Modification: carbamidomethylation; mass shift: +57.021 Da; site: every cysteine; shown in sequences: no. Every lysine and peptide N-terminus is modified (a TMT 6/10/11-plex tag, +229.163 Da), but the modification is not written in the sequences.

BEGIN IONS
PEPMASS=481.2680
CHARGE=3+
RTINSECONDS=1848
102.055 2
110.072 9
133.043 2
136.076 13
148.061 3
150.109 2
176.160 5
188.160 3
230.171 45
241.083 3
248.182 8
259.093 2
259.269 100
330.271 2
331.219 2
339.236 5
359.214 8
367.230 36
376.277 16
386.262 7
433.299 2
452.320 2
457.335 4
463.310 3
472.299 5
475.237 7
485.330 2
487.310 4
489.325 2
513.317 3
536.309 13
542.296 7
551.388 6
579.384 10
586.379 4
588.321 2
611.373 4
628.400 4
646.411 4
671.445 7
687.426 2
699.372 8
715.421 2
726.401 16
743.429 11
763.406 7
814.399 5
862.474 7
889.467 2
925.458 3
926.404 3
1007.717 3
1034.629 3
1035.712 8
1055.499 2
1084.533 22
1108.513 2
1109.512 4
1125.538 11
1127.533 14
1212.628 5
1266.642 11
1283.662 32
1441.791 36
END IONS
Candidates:
  ELRDYCK (almost certain)
Mods: only the fixed ones | Formula: C57[13C]8H106N14[15N]2O18S | Precursor mass error: +1.4 ppm | Bonds covered: 6 of 6 | Protein match: Glyoxal reductase (yvgN, O32210) | Taxon: Bacillus subtilis
Explained peaks:
230.171,whole tag
1441.791,p
376.277,y1
726.401,b4-NH3
536.309,y2
136.076,immonium Y
743.429,b4
699.372,y3
359.214,b1
542.296,y6²⁺
472.299,b2
814.399,y4
611.373,b3-NH3
628.400,b3
331.219,a1
102.055,immonium E
889.467,b5-NH3
133.043,immonium C(cam)

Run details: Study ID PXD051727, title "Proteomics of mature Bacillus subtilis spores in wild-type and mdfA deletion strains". The sample was obtained from Bacillus subtilis PY79. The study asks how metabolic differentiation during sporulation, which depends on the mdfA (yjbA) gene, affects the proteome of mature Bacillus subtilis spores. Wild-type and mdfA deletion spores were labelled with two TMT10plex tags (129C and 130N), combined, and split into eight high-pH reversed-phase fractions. Conditions of this sample: strain: PY79; material: mature spores; extract: high pH reversed-phase peptide fraction; fraction: 3. The protease here was trypsin. Mass spectrometer: Orbitrap Fusion.